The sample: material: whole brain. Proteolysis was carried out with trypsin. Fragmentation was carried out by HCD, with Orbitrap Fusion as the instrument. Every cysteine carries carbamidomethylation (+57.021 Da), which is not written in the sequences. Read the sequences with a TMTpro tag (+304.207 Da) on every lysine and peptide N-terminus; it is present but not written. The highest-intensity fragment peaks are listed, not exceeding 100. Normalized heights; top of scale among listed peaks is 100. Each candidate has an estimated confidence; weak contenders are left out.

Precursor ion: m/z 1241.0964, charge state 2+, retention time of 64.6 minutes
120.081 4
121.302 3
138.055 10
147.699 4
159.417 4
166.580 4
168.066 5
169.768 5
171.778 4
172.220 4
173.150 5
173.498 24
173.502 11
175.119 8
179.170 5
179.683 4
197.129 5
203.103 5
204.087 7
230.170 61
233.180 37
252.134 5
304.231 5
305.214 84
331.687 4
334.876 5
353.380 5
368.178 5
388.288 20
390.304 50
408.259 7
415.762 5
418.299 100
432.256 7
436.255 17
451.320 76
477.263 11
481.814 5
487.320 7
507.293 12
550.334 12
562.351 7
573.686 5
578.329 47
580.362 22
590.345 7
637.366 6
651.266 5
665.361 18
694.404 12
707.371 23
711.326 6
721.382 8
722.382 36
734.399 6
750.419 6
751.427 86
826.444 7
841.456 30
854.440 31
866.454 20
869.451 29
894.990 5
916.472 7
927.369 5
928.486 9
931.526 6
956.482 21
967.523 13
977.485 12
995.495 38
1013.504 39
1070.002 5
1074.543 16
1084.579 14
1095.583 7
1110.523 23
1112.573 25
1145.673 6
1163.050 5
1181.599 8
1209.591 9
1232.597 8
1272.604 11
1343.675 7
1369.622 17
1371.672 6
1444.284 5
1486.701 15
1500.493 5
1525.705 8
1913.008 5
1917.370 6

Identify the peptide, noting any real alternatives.
LCSGFSGVCVDEDGNEK
ID confidence: high

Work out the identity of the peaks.
418.30: b1, 751.43: y4, 305.21: cleaved tag, 451.32: y1, 390.30: a1, 578.33: b2, 1013.50: b7, 995.50: y6, 722.38: b4, 841.46: a5, 869.45: b5, 1112.57: b8, 1110.52: y7, 580.36: y2, 956.48: b6, 866.45: y5, 665.36: b3, 1369.62: y9, 1486.70: b11, 1084.58: a8, 977.49: y6-H2O, 694.40: y3, 550.33: a2, 1272.60: b9, 1209.59: y8, 928.49: a6, 1525.71: y11, 1343.68: a10, 562.35: y2-H2O, 637.37: a3, 1371.67: b10, 734.40: y4-NH3, 120.08: Imm-F

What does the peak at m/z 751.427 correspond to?
Peak at m/z 751.427, assigned y4: the last 4 residues (GNEK), charge 1+.

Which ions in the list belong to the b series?
b1, b2, b3, b4, b5, b6, b7, b8, b9, b10 and b11.